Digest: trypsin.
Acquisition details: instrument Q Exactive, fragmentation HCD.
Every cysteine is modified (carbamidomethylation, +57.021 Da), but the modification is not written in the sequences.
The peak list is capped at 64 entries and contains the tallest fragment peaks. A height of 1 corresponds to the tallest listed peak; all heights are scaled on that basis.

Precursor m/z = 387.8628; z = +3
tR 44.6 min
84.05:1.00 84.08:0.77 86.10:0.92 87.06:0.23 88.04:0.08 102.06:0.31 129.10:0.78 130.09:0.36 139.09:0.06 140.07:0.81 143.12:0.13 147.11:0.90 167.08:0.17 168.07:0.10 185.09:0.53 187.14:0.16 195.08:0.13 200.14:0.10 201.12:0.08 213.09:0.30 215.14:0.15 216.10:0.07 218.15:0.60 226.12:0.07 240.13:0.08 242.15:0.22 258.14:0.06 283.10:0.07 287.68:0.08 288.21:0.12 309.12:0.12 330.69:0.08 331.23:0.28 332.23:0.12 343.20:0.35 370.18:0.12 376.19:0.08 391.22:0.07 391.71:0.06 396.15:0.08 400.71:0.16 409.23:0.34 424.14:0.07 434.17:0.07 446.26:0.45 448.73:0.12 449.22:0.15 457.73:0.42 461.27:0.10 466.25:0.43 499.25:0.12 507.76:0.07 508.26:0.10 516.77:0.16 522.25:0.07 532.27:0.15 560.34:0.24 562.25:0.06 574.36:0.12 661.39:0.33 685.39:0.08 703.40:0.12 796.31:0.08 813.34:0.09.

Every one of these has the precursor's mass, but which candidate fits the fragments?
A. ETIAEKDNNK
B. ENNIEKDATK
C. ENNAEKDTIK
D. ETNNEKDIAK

D fits best.

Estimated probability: 0.99
Ion assignments: 84.05 (imm. E-H2O), 84.08 (imm. K-NH3), 86.10 (imm. L/I), 87.06 (imm. N), 88.04 (imm. D), 102.06 (a1), 129.10 (y1-H2O), 130.09 (y1-NH3), 147.11 (y1), 200.14 (y2-H2O), 201.12 (y2-NH3), 213.09 (b2-H2O), 216.10 (internal TN), 218.15 (y2), 240.13 (internal EK-H2O), 258.14 (internal EK), 287.68 (y5++), 331.23 (y3), 343.20 (y6-H2O++), 400.71 (y7-NH3++), 409.23 (y7++), 446.26 (y4), 457.73 (y8-NH3++), 466.25 (y8++), 507.76 (y9-H2O++), 508.26 (y9-NH3++), 516.77 (y9++), 574.36 (y5), 685.39 (y6-H2O), 703.40 (y6), 813.34 (b7-H2O)